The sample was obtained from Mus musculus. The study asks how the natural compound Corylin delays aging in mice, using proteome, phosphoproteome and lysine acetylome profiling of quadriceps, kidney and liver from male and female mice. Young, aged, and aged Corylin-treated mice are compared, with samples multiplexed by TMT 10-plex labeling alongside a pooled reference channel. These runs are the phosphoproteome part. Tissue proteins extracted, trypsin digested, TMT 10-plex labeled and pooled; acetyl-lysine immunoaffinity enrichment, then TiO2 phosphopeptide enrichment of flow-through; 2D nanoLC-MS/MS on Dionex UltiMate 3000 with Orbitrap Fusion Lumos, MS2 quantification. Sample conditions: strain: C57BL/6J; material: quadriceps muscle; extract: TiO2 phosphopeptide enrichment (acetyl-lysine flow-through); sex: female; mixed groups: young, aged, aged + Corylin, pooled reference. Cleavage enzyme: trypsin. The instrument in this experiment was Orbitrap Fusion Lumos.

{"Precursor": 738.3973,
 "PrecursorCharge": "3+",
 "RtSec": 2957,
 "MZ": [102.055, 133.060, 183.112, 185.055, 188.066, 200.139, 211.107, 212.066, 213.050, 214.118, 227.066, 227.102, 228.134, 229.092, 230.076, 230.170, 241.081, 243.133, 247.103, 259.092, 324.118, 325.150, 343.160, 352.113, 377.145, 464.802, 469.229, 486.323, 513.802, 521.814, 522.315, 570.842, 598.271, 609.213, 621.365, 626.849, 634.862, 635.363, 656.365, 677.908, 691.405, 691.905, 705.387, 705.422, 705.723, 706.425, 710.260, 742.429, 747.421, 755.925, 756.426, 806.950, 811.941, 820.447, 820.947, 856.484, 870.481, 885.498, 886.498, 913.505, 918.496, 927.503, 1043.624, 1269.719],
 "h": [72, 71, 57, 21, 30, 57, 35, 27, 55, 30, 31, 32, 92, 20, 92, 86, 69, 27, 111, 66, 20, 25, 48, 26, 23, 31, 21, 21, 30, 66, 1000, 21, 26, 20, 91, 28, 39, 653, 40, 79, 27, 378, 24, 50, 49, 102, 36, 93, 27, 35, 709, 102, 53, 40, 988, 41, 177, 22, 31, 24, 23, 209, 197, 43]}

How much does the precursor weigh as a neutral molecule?
In daltons, 2212.170, from (m/z − 1.00728) × 3.

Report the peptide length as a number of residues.
The peptide is 15 residues long.

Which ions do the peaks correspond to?
m/z 102.06: imm. E
m/z 133.06: y1
m/z 200.14: internal-NL-CO
m/z 214.12: internal-VN
m/z 227.10: internal-PE
m/z 228.13: internal-NL
m/z 229.09: y2-H2O
m/z 230.08: y2-NH3
m/z 230.17: intact tag
m/z 241.08: internal-EE-H2O
m/z 243.13: internal-EL
m/z 247.10: y2
m/z 259.09: internal-EE
m/z 343.16: y3-NH3
m/z 464.80: b4^2
m/z 469.23: internal-PELE
m/z 513.80: b5-NH3^2
m/z 522.32: b5^2
m/z 570.84: b6^2
m/z 598.27: internal-PELEE
m/z 626.85: b7-NH3^2
m/z 635.36: b7^2
m/z 691.91: b8^2
m/z 747.42: b9-H2O^2
m/z 756.43: b9^2
m/z 811.94: b10-H2O^2
m/z 820.95: b10^2
m/z 870.48: b11^2
m/z 918.50: b12-H2O^2
m/z 927.50: b12^2
m/z 1043.62: b5
m/z 1269.72: b7

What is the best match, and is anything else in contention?
(+229.16)-IK(+229.16)NNDPELEEVNLNN (secure, 99%)

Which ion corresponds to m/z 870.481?
m/z 870.481 is due to b11^2, that is, the first 11 residues (IKNNDPELEEV), charge 2+.

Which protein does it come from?
Tropomodulin-1 (Tmod1, P49813), residues 190 to 204.

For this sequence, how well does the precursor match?
Taking 738.3987 as the calculated m/z, the error equals -1.8 ppm.

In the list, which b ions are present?
b4, b5, b6, b7, b8, b9, b10, b11 and b12.